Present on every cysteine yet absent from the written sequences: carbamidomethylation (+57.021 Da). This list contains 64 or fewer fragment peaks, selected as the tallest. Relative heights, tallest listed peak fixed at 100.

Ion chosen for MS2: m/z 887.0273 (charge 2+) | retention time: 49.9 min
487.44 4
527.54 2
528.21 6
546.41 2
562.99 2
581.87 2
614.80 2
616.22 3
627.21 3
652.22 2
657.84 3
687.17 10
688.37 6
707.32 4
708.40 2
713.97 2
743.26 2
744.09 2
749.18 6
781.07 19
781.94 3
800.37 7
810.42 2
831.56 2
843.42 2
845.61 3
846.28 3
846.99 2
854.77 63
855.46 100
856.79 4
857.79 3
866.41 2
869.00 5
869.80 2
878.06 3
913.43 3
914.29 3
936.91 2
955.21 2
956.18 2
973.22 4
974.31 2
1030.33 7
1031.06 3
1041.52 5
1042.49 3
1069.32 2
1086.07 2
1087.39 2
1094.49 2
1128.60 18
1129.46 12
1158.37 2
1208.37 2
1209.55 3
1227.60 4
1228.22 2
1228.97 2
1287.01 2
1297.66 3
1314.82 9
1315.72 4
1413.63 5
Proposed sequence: IVM[Oxidation]VSVSQLIAEAIKR
Confidence in the match: 99%
Could also be: -
PTMs: oxidation on M3
Theoretical neutral mass: 1772.0230 Da
Intensity explained: 32%
Backbone bonds with an ion: 10 of 15
Species: Trichococcus patagoniensis
Precursor neutral mass: 1772.040 Da
Labelled peaks: {"y5": 616.22, "y6 +A": 687.17, "y7 +I": 800.37, "y8 +L": 913.43, "y9 +Q": 1041.52, "y10 +S": 1128.60, "y11 +V": 1227.60, "y12 +S": 1314.82, "y12 2+": 657.84, "y13 +V": 1413.63, "y13 2+": 707.32, "y14 2+ +M[Oxidation]": 781.07, "y11-H2O": 1209.55, "y12-NH3": 1297.66, "b5-H2O": 528.21, "b6-H2O": 627.21, "b8-NH3": 843.42, "p-H2O 2+": 878.06, "y9 isotope": 1042.49, "y10 isotope": 1129.46, "y12 isotope": 1315.72}

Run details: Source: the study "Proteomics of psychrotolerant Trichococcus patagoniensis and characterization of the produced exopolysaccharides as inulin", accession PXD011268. The sample analysed here came from Trichococcus patagoniensis. The proteins were cleaved with trypsin. The mass spectrometer used was LTQ Orbitrap, with CID as the fragmentation method. Fragments were measured at unit resolution, so match them within 0.5 m/z.